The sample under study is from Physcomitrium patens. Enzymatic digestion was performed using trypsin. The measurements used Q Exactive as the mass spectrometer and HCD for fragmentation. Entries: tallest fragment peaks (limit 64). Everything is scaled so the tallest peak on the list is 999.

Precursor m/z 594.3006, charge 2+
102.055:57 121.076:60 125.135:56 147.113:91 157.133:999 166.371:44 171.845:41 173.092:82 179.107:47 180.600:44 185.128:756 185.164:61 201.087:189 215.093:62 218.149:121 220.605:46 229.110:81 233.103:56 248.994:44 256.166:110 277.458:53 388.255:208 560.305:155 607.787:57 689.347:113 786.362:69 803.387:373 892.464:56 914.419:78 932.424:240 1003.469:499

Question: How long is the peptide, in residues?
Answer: Peptide length = 12 residues.

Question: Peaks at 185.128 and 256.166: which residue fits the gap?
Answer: With a residue mass of 71.037, alanine (A) matches the gap of 71.038.

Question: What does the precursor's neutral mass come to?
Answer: It is 1186.587 Da, since (m/z − 1.00728) × 2 gives that value.

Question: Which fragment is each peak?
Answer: 147.113 y1+, 218.149 y2+, 388.255 y4+, 560.305 y6+, 689.347 y7+, 803.387 y8+, 932.424 y9+, 1003.469 y10+, 185.128 b2+, 256.166 b3+, 786.362 y8-NH3+, 914.419 y9-H2O+, 157.133 a2+, 173.092 internal AE-CO, 201.087 internal AE, 102.055 immonium E

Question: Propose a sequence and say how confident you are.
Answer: ALAENEGDGLAK
Conf.: secure

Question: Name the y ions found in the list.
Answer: y1, y2, y4, y6, y7, y8, y9 and y10.

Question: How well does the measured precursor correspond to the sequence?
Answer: Expected m/z 594.2988; deviation +3.1 ppm.

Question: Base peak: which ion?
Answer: It is a2+ at m/z 157.133: the first 2 residues (AL), charge 1+, minus CO.

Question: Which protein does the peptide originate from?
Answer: Dihydrolipoyl dehydrogenase (LOC112290022, A9TWX4), residues 488 to 499 (shared; other genes: 1).